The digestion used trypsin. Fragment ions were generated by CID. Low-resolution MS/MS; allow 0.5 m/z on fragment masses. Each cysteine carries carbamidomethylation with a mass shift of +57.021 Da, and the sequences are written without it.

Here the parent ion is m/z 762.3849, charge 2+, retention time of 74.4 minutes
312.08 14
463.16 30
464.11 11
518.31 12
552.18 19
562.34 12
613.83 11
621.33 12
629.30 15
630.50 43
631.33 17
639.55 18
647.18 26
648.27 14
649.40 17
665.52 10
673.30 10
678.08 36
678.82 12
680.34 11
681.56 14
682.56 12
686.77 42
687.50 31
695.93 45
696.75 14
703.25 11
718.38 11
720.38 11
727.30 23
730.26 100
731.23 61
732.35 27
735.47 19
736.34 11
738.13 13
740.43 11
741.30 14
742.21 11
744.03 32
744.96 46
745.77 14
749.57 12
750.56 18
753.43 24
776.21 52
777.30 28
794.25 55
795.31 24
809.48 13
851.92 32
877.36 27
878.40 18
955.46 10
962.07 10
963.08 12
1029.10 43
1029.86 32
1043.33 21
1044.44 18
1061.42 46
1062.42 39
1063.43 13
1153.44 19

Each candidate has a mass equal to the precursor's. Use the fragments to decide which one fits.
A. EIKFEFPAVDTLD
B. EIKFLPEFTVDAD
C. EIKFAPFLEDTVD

EIKFEFPAVDTLD, labeled A.

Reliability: confident
Fragment ions: 463.16 y4; 464.11 y4 iso1; 518.31 b4; 629.30 b5-H2O; 647.18 b5; 648.27 b5 iso1; 695.93 b12^2; 730.26 y7; 731.23 y7 iso1; 753.43 p-H2O^2; 794.25 b6; 795.31 b6 iso1; 877.36 y8; 878.40 y8 iso1; 1061.42 b9; 1062.42 b9 iso1; 1153.44 y10